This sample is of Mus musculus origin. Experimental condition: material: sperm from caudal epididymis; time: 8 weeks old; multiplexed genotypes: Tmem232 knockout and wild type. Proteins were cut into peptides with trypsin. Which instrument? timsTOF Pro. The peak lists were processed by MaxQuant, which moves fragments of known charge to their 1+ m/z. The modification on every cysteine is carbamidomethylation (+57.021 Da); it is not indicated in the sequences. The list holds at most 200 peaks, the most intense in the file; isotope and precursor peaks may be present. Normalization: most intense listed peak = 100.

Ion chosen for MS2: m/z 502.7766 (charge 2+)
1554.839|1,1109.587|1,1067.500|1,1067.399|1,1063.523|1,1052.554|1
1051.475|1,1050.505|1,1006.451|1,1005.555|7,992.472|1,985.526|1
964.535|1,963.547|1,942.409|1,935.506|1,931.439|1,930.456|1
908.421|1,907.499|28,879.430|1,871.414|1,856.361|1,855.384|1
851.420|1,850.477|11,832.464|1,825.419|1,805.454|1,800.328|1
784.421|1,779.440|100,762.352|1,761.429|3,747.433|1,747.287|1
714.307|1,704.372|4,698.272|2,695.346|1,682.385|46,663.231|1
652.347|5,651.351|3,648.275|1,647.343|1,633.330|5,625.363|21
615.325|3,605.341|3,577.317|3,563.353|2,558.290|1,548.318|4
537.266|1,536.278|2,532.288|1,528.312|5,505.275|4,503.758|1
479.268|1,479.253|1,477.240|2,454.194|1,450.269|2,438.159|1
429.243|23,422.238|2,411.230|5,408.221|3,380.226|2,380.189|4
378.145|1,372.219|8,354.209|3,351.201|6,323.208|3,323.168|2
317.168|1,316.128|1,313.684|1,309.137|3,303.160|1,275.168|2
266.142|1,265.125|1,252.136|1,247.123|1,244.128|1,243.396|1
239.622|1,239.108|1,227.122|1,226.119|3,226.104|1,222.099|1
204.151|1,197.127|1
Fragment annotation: 779.440 is y_9, 682.385 is y_8, 907.499 is y_11, 429.243 is y_5, 625.363 is y_7, 850.477 is y_10, 372.219 is y_4, 351.201 is int. PGPV, 633.330 is b_8, 528.312 is y_6, 505.275 is int. PGPVGP, 380.189 is b_5, 408.221 is int. PGPVG, 615.325 is b_8-H2O, 354.209 is y_4-H2O, 605.341 is a_8, 226.119 is b_3, 323.168 is b_4, 275.168 is y_3, 422.238 is int. PVGPA, 477.240 is b_6, 558.290 is b_7-H2O, 227.122 is b_3 isotope, 197.127 is int. PV
Candidates:
#1 PGAPGPVGPAGK (confident, 99%)
Mods: none
Molecular formula: C45H73N13O13
Monoisotopic mass: 1003.5451 Da
Error: -6.4 ppm
Intensity explained: 75%
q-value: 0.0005
Source protein: Collagen alpha-1(I) chain (Col1a1, P11087)
Location: 1040-1051
Neutral mass: 1003.539 Da